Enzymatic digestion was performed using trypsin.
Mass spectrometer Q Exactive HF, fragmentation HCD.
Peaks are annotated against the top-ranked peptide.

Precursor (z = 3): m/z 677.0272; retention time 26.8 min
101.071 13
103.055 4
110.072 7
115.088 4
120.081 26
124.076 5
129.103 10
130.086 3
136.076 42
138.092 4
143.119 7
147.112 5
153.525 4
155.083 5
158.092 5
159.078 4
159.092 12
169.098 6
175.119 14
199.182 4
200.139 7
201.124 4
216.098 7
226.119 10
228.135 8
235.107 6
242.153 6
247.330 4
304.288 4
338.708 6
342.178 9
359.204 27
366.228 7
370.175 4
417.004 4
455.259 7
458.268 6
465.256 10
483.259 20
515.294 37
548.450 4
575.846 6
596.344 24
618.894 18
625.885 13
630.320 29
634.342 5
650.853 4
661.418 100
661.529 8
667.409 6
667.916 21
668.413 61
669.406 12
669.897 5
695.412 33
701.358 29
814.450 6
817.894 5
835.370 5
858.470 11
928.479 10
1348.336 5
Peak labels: y1 +R = 175.119 | y3 +PS = 359.204 | y4 +V = 458.268 | y5 +G = 515.294 | y6 +D = 630.320 | y7 +A = 701.358 | y8 +L = 814.450 | y9 +N = 928.479 | b3 +[Carbamidomethyl]-SPQ = 370.175 | b4 +L = 483.259 | b5 +L = 596.344 | b6 +V = 695.412 | b7 +Y = 858.470 | y1-NH3 = 158.092 | a3 = 342.178 | a4 = 455.259 | immonium Q = 101.071 | immonium Y = 136.076
Possible peptides:
#1 [Carbamidomethyl]-SPQLLVYAATNLADGVPSR (0.70)
Precursor neutral mass: 2028.060 Da